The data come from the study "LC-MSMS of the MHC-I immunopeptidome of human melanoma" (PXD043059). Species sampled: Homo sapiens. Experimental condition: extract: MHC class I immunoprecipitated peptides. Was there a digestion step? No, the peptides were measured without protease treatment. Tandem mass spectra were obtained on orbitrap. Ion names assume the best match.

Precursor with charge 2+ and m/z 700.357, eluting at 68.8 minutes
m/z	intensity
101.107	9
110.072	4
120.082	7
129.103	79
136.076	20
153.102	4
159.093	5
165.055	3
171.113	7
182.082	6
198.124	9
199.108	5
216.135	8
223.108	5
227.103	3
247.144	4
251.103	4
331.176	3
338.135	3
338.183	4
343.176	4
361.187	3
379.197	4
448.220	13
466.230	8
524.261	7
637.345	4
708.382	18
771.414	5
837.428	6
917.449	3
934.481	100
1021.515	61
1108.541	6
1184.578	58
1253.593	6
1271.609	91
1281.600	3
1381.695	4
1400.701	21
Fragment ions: a1 = 101.107, immonium Y = 136.076, immonium W = 159.093, y1 = 182.082, b2-H2O = 198.124, b2-NH3 = 199.108, b2 = 216.135, int(SY-CO) = 223.108, int(PE) = 227.103, int(SY) = 251.103, int(SYS) = 338.135, y2 = 338.183, b3-H2O = 361.187, b3 = 379.197, b4-H2O = 448.220, b4 = 466.230, y3 = 524.261, y4 = 637.345, y5 = 708.382, y6 = 837.428, y7-NH3 = 917.449, y7 = 934.481, y8 = 1021.515, y9 = 1184.578, y10-H2O = 1253.593, y10 = 1271.609
Ranking:
1. KSYSPEALWRY (0.99)
Mods: none
Backbone bonds with an ion: 10 of 10
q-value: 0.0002
Protein: Spatacsin (SPG11, Q96JI7)
Residues: 876-886
Taxon: Homo sapiens
Observed mass: 1398.699 Da
Stretches of unproven order: none